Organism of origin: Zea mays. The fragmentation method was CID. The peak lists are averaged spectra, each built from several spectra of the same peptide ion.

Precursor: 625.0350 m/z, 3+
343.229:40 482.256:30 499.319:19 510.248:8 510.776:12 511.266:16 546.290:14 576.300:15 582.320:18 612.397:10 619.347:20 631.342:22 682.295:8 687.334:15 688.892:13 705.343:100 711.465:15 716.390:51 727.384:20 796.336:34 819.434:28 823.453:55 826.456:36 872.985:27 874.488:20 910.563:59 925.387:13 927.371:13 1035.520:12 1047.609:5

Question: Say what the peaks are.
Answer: 343.23 [y3] | 482.26 [b9²⁺] | 499.32 [y5] | 510.78 [b10²⁺] | 546.29 [b11²⁺] | 582.32 [y18³⁺] | 612.40 [y6] | 619.35 [precursor-NH3³⁺] | 631.34 [b13²⁺] | 711.47 [y7] | 716.39 [b15²⁺] | 727.38 [b7] | 823.45 [y17²⁺] | 826.46 [b8] | 872.99 [y18²⁺] | 910.56 [y10] | 1047.61 [y11]

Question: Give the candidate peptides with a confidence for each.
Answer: KVLEDAAVHGAAVLGVPVK
Confidence: confident